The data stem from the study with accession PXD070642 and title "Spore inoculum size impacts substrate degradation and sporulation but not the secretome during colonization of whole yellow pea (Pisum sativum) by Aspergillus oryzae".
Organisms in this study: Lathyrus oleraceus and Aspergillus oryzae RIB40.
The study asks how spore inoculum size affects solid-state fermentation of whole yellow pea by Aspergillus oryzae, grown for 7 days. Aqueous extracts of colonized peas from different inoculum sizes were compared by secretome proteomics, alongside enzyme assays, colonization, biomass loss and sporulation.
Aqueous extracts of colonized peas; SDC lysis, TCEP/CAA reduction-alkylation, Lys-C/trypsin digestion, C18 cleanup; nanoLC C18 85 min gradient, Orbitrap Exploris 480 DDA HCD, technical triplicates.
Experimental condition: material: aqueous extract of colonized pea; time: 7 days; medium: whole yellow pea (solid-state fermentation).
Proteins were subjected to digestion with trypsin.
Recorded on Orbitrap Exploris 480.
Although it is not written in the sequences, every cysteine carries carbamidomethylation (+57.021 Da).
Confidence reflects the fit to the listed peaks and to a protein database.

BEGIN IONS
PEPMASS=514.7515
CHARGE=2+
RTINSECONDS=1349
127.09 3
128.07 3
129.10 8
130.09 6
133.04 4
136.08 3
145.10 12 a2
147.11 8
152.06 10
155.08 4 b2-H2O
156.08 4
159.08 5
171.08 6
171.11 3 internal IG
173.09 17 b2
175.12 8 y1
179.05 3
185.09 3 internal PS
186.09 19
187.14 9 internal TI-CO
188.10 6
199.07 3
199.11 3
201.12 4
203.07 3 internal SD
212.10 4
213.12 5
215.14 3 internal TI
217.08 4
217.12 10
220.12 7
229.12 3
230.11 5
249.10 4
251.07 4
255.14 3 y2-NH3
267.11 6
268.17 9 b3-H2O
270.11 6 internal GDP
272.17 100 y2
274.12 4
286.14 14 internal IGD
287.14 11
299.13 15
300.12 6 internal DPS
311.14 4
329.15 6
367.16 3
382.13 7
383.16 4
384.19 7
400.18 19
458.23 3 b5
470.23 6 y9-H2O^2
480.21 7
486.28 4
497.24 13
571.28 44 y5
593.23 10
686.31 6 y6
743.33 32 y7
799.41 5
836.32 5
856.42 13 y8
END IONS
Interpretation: ATIGDPSDPR (prob. 99%)
Modified residues: none
Elemental formula: C42H69N13O17
Mass error: -4.8 ppm
From protein: Rho GDP-dissociation inhibitor (AO090026000700, Q2UEA4)
Location: 69-78
Taxon: Aspergillus oryzae
Specificity: one end was not made by the enzyme
Order taken from the database: A1-T2, P6-D8